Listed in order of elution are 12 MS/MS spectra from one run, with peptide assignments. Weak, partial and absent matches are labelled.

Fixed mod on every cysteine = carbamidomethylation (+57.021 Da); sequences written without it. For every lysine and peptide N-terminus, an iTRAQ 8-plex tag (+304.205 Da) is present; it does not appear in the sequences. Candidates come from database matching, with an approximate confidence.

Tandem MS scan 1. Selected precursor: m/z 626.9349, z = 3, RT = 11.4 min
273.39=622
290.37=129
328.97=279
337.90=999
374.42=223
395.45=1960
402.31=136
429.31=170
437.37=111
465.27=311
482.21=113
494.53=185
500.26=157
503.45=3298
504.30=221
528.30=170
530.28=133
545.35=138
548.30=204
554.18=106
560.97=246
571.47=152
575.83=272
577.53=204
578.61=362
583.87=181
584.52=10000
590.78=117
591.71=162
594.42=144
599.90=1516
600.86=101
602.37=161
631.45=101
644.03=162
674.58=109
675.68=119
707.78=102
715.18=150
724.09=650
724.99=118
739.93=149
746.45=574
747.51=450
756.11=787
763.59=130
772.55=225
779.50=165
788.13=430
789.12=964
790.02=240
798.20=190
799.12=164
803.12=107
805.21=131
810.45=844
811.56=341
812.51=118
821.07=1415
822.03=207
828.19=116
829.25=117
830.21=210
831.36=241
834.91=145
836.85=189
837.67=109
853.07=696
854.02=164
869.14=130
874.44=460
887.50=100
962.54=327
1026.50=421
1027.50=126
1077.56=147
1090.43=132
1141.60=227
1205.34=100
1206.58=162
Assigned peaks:
y8(2+) 503.45
y6(2+) 395.45
y5(2+) 337.90
y6 789.12
b11(2+) 853.07
b4 874.44
b1 465.27
y9(2+) 560.97
y6+i 790.02
y9(3+) 374.42
Rank 1: CM[+31.9898]MDTDDEVRDR - 0.45; alternatively CMM[+31.9898]DTDDEVRDR - 0.40
The doubt is over which residue is modified.

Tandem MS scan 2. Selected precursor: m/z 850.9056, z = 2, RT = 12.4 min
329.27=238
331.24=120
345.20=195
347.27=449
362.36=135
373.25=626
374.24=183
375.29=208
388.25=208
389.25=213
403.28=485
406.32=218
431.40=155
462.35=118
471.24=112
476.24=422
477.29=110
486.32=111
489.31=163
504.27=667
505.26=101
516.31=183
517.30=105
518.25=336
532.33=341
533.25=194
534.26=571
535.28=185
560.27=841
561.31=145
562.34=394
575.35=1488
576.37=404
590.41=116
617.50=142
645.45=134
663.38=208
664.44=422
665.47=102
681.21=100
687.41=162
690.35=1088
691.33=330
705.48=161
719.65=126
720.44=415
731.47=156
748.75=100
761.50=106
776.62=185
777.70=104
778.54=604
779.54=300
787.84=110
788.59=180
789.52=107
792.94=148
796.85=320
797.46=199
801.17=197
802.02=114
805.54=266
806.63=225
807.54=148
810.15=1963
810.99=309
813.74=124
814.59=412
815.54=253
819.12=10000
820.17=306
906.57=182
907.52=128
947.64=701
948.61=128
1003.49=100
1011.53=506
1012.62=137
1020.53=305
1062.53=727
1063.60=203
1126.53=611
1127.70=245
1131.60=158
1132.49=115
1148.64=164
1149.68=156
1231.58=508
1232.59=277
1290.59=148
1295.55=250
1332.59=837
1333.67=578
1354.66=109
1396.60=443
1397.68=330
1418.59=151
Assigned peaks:
y5 575.35
y6 690.35
b7 1126.53
b4-17 778.54
b6 1011.53
y7(2+) 403.28
y3 347.27
b3-17 664.44
y4 476.24
y5+i 576.37
y6+i 691.33
y9 1020.53
b4-17+i 779.54
y7 805.54
y11 1295.55
b7+i 1127.70
y3-18 329.27
b1 406.32
b3-18 663.38
b6+i 1012.62
y4+i 477.29
b3-17+i 665.47
Rank 1: TM[+15.9949]QNTN[+0.9840]DVETAR - 0.95
Monoisotopic mass: 1699.7990 Da
Order not fixed by the main ion series: M2-Q3, N4-T5, T10-R12

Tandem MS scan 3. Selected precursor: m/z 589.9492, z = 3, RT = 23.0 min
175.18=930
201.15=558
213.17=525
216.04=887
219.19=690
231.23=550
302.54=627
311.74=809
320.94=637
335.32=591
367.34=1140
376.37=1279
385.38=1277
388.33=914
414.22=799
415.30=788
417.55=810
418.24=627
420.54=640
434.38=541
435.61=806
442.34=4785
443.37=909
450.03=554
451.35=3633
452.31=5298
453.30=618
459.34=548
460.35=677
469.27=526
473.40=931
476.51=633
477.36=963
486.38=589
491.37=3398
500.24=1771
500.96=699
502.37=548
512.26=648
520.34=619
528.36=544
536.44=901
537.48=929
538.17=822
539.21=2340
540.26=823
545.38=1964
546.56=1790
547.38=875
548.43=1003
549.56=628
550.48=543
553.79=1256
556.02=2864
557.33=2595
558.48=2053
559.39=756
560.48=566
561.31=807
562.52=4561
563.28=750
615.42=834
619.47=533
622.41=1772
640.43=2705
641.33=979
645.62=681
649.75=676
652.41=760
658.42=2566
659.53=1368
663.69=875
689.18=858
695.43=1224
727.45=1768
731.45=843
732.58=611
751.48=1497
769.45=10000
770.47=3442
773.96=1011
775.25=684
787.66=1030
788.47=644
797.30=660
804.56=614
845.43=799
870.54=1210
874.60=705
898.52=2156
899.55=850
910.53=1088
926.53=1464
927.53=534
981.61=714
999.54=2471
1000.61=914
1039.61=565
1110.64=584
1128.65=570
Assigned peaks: no ion series assigned
Rank 1: no reliable match

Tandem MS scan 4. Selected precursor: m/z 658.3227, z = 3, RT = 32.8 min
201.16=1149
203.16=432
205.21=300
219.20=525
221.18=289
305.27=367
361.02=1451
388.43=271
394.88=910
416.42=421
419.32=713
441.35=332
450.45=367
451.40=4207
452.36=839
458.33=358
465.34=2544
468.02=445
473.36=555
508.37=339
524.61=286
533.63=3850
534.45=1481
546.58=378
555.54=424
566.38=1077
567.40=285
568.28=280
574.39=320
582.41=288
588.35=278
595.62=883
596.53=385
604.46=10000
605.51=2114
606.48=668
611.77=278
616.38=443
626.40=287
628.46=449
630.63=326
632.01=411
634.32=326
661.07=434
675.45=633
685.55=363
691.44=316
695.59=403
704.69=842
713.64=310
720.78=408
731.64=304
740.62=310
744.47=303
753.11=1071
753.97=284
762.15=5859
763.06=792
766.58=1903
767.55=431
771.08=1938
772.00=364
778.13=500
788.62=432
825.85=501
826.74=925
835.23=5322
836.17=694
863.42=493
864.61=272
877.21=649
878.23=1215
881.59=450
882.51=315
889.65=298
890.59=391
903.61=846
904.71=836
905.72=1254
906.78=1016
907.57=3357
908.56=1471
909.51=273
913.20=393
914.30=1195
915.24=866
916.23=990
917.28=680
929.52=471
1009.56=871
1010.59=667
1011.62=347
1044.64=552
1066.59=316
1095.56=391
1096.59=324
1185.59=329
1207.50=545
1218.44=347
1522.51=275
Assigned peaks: no ion series assigned
Rank 1: none found

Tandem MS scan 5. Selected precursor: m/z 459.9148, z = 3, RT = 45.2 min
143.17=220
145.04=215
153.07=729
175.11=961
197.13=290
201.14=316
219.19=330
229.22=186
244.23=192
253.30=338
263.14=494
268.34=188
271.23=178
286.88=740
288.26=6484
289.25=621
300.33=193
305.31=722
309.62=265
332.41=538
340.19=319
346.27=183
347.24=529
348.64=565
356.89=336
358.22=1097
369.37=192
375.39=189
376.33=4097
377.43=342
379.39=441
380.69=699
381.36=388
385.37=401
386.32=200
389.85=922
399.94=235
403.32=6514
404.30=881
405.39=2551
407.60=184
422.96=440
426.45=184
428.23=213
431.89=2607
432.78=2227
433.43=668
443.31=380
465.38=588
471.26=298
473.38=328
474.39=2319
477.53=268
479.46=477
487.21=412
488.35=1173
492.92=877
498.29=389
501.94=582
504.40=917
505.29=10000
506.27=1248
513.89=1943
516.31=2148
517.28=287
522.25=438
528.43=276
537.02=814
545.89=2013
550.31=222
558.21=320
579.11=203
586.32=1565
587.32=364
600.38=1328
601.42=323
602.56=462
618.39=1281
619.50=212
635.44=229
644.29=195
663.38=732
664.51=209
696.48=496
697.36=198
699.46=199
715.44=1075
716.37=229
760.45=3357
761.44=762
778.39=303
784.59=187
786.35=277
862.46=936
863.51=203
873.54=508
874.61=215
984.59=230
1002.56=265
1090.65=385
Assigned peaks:
b2 505.29
y3 403.32
y2 288.26
b1 376.33
y6 760.45
b5(2+) 431.89
y4 516.31
b7(2+) 545.89
b3-18 600.38
b3 618.39
b2+i 506.27
b6(2+) 488.35
b4(2+) 358.22
b4 715.44
y1 175.11
b5 862.46
y3+i 404.30
y8-18(2+) 492.92
b7-18(2+) 537.02
y6+i 761.44
y5 663.38
y6(2+) 380.69
y8(2+) 501.94
y5(2+) 332.41
y7 873.54
b7 1090.65
b1+i 377.43
b3-18+i 601.42
y4+i 517.28
y8 1002.56
b4+i 716.37
y7+i 874.61
b3+i 619.50
y5+i 664.51
b5+i 863.51
Rank 1: AEID[-18.0106]M[+15.9949]LDIR - 0.85
Monoisotopic mass: 1376.7277 Da
Order not fixed by the main ion series: none

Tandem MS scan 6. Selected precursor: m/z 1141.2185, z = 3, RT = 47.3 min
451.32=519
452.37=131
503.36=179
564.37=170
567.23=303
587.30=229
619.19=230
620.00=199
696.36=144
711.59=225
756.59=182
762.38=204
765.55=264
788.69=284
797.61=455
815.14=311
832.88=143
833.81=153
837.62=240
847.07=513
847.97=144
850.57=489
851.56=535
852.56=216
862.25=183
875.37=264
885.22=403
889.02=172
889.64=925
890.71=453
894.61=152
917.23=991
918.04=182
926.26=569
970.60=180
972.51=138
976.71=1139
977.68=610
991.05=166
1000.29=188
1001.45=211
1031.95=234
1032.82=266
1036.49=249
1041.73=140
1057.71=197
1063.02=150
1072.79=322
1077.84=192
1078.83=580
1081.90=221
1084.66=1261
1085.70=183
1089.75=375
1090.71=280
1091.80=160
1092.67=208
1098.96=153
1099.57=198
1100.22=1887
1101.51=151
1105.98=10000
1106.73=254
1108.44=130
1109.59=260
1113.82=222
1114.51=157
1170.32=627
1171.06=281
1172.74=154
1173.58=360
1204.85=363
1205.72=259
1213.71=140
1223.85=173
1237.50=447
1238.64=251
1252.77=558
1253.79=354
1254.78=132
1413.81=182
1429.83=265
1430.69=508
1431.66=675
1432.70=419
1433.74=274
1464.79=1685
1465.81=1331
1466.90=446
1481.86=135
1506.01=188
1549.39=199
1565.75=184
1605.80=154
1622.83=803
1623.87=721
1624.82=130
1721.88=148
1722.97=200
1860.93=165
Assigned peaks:
y10 1464.79
y10+i 1465.81
y17(2+) 1084.66
y6 976.71
y5 889.64
y12 1622.83
y12+i 1623.87
y6+i 977.68
y8 1252.77
y1 451.32
y5+i 890.71
y7 1089.75
y8+i 1253.79
b2 567.23
y7+i 1090.71
b23(2+) 1429.83
Rank 1: M[+15.9949]DETGM[+31.9898]VHCDTAVGTPDYISPEVLK - 0.70

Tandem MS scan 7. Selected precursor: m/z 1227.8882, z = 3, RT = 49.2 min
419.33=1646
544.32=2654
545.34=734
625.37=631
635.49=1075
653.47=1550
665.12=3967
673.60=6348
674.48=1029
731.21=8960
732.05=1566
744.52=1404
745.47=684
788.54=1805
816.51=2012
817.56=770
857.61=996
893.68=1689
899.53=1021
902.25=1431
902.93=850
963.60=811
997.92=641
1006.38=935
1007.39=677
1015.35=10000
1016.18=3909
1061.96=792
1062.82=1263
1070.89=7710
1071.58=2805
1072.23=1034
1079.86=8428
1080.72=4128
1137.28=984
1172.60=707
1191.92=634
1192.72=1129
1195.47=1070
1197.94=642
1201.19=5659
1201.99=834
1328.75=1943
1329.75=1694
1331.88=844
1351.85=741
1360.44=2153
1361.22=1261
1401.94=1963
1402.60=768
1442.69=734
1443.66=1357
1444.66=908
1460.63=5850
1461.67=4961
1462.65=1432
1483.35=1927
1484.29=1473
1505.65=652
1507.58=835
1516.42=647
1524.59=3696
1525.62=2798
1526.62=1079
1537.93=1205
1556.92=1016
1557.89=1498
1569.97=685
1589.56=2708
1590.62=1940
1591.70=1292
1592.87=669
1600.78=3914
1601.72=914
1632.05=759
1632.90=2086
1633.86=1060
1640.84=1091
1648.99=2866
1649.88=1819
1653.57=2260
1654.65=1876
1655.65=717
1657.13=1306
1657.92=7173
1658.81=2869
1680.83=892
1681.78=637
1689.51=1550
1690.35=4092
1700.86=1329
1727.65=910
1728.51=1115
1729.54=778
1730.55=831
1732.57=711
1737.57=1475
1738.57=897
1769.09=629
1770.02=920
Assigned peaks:
y16(2+) 1015.35
y11(2+) 731.21
y17(2+) 1079.86
y10(2+) or y5 673.60
y11 1460.63
y19(2+) 1201.19
y11+i 1461.67
b25(2+) 1690.35
b10 1524.59
b10+i 1525.62
y4 544.32
b11 1653.57
y22(2+) 1360.44
b4 816.51
y10-17 1328.75
b11+i 1654.65
y12(2+) or a4 788.54
y10-17+i 1329.75
b1 419.33
b3 653.47
y14(2+) 902.25
y6 744.52
y11-17 1443.66
y7 857.61
y18(2+) 1137.28
y11-17+i 1444.66
y21(2+) 1331.88
b10-17 1507.58
b5 963.60
b4+i 817.56
y26(2+) 1632.05
y4+i 545.34
y11-18 1442.69
b12-18 1732.57
b23(2+) 1569.97
y6+i 745.47
a3 625.37
Rank 1: NSFYM[+15.9949]GTCQDEPEQVDDW[+31.9898]NRIAELQQR - 0.85
Monoisotopic mass: 3680.6414 Da
Order not fixed by the main ion series: S2-F3, T7-C8, P12-E13, Q14-D16, D17-R20, A22-E23, L24-Q25, Q26-R27

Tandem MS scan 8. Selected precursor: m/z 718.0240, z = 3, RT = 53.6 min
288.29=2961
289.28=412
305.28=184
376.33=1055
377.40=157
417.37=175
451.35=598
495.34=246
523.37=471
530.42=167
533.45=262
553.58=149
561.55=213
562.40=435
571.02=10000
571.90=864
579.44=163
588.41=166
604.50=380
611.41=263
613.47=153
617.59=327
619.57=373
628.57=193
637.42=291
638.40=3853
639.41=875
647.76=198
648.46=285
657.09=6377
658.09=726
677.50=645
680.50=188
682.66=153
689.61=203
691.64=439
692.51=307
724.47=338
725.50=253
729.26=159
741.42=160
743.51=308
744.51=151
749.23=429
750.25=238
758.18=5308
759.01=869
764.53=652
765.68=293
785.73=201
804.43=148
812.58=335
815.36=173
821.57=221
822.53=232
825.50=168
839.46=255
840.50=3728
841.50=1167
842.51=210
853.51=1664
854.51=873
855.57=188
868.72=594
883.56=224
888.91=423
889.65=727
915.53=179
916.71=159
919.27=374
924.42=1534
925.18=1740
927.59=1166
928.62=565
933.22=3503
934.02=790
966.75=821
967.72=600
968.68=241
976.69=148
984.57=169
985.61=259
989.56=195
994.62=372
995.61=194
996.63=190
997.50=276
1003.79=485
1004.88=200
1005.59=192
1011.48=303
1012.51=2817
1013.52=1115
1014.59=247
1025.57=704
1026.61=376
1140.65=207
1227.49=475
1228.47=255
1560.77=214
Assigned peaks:
y9(2+) 571.02
y11(2+) 657.09
y13(2+) 758.18
b3 638.40
b5 840.50
b14(2+) 933.22
y2 288.29
b7 1012.51
b14-18(2+) or b14-17(2+) 924.42
b5+i 841.50
y7 927.59
b7+i 1013.52
b1 376.33
b3+i 639.41
y6 764.53
y5 677.50
b13(2+) 868.72
y7+i 928.62
b2 523.37
y15(2+) 888.91
y6+i 765.68
a2 495.34
b5-18 822.53
y9 1140.65
b1+i 377.40
Rank 1: AFDSN[+0.9840]GDGRYSFLELR - 0.90
Monoisotopic mass: 2151.0540 Da
Order not fixed by the main ion series: S4-N5, G6-D7, G8-R9, F12-L13, L15-R16

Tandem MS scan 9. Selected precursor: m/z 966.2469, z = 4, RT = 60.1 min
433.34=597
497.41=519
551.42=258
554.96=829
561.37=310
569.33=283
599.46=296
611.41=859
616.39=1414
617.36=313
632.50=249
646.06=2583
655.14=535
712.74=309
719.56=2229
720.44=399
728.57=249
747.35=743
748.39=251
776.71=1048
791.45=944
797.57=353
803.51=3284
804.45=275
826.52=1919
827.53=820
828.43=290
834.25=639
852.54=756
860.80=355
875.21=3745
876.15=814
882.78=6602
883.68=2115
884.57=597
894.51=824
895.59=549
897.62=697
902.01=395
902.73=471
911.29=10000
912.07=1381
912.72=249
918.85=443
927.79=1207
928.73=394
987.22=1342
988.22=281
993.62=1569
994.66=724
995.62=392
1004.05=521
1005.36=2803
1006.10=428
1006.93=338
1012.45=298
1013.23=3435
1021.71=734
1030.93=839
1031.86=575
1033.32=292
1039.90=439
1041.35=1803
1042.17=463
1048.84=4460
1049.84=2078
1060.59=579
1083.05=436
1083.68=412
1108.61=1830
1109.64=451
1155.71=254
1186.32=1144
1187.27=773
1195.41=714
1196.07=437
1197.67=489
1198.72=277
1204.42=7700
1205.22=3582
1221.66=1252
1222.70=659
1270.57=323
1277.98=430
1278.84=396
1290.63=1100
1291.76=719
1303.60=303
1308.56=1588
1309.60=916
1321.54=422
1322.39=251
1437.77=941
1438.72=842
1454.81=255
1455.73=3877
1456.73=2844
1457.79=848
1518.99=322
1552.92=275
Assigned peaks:
y17(2+) 911.29
y23(2+) 1204.42
y16(2+) 882.78
y20(2+) 1048.84
b10 1455.73
y23(3+) 803.51
b10+i 1456.73
y19(2+) 1005.36
y7 826.52
b7 1108.61
b17-18(2+) 1041.35
b6 993.62
y5 616.39
b8 1221.66
b9-18 1290.63
y14(2+) 776.71
b10-18 1437.77
b8(2+) 611.41
b7(2+) 554.96
b5 894.51
y7+i 827.53
b4 747.35
b16(2+) 1021.71
b6+i 994.66
y8 897.62
b8+i 1222.70
b1 433.34
y9 1060.59
b5+i 895.59
y10 1197.67
b7+i 1109.64
b26(2+) 1518.99
y5+i 617.36
b2 561.37
y10+i 1198.72
b11 1552.92
y22(2+) 1155.71
b4+i 748.39
b3 632.50
Rank 1: QQADFVDLSFPTISSTGPN[+0.9840]GAIIHYAPIPETNR - 0.60

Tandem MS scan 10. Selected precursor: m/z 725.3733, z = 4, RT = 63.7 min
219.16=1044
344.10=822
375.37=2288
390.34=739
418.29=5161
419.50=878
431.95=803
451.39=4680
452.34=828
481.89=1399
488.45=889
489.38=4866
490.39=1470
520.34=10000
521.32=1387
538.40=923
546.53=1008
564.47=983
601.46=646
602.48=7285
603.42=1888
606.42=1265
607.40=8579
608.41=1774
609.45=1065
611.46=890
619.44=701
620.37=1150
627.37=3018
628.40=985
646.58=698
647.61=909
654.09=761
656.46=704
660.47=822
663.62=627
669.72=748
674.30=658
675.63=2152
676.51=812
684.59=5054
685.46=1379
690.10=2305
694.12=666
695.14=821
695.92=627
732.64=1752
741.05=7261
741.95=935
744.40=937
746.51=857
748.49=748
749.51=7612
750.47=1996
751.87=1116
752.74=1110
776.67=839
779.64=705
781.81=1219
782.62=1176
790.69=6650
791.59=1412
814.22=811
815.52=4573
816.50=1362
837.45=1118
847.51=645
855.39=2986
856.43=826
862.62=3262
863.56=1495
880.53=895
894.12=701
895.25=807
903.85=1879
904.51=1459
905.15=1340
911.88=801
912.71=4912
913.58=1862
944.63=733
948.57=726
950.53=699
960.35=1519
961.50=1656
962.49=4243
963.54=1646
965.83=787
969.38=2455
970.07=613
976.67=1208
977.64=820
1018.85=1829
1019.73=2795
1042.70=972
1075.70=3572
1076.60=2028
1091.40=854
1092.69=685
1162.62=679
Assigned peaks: no ion series assigned
Rank 1: no reliable match

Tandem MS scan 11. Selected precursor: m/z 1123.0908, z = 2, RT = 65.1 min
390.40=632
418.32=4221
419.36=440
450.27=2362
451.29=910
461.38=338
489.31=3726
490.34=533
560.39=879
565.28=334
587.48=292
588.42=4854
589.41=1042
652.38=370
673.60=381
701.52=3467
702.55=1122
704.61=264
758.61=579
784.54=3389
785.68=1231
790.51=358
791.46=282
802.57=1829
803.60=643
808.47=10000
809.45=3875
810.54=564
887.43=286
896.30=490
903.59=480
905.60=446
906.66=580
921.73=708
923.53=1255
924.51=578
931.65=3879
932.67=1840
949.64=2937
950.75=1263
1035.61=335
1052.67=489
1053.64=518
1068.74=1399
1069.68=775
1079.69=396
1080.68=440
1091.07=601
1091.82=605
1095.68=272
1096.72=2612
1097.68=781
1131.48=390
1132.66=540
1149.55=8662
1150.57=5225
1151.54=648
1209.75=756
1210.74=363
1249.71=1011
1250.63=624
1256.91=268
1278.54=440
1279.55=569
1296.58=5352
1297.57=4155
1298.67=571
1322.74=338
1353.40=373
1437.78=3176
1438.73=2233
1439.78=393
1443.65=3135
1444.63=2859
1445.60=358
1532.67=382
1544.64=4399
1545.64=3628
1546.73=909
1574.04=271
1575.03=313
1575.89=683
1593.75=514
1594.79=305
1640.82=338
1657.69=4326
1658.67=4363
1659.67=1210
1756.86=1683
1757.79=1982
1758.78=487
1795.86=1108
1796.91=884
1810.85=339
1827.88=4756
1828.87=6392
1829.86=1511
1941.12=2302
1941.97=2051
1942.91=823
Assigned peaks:
y7 808.47
y10 1149.55
y16+i 1828.87
y11 1296.58
y10+i 1150.57
b3 588.42
y16 1827.88
y13 1544.64
y14+i 1658.67
y14 1657.69
b1 418.32
y11+i 1297.57
b6-18 931.65
y7+i 809.45
b2 489.31
y13+i 1545.64
b4 701.52
b5-18 784.54
b10 1437.78
y12 1443.65
b6 949.64
y12+i 1444.63
b7 1096.72
y3 450.27
b10+i 1438.73
y15+i 1757.79
b6-18+i 932.67
b5 802.57
y15 1756.86
a7 1068.74
b6+i 950.75
y8 923.53
b5-18+i 785.68
b4+i 702.55
b14 1795.86
b3+i 589.41
y3+i 451.29
b14+i 1796.91
a3 560.39
b7+i 1097.68
a6 921.73
b12-18 1575.89
b5+i 803.60
a1 390.40
y8+i 924.51
y11-17 1279.55
b2+i 490.34
b1+i 419.36
y11-18 1278.54
b7-17 1079.69
y10-18 1131.48
a4 673.60
y5 652.38
y16-17 1810.85
y14-17 1640.82
a2 461.38
b9 1322.74
y4 565.28
Rank 1: IAVLTFFPEN[+0.9840]GVSDFQR - 0.99
Monoisotopic mass: 2244.1733 Da
Order not fixed by the main ion series: P8-E9, G11-V12, F15-R17

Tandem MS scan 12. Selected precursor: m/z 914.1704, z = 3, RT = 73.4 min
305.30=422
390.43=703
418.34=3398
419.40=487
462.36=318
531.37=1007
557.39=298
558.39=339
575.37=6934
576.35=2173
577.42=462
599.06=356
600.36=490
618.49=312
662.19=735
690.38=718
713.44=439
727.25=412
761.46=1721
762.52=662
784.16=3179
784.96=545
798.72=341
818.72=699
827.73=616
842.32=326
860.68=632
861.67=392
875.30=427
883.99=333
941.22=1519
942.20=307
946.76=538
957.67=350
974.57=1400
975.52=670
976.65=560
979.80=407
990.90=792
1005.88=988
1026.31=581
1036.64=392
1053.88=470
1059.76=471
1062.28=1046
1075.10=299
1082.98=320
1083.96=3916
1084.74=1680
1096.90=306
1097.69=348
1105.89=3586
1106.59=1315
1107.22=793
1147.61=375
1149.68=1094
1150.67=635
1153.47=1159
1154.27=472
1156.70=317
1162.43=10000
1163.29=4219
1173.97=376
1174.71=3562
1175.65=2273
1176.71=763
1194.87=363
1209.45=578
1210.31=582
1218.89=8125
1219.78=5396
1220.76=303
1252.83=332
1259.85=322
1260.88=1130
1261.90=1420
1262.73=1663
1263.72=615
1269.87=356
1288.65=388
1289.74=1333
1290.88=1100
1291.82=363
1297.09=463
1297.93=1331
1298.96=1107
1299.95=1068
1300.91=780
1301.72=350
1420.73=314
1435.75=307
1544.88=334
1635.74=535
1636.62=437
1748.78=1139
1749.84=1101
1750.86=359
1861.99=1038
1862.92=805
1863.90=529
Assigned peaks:
y21(2+) 1162.43
y5 575.37
b17(2+) 1083.96
y20(2+) 1105.89
y11 1174.71
b1 418.34
b11(2+) 784.16
y11+i 1175.65
y5+i 576.35
y7 761.46
b14(2+) 941.22
y9 974.57
y21-18(2+) or y21-17(2+) 1153.47
y19(2+) 1062.28
b2 531.37
y18(2+) 1005.88
y6 690.38
a1 390.43
y9+i 975.52
y7+i 762.52
b6 946.76
b3-18 600.36
b1+i 419.40
b7 1059.76
b4-18 713.44
y5-17 558.39
b13(2+) 883.99
y4 462.36
y11-18 1156.70
b3 618.49
y5-18 557.39
Rank 1: IISLSQLLQEDSLNVADLSSLR, carrying a sodium ion in place of a proton (+21.982 Da) at an undetermined site - 0.90

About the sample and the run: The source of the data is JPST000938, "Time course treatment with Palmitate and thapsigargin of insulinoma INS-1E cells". The sample derives from Rattus rattus. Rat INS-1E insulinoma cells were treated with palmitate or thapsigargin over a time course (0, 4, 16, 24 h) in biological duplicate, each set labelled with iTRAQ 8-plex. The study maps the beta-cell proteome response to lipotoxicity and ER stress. Sample conditions: material: INS-1E insulinoma cells; strain: INS-1E. Digest: trypsin. Spectra were acquired by CID fragmentation; the instrument was LTQ Orbitrap Velos. The fragment scans are low resolution (about ±0.5 m/z).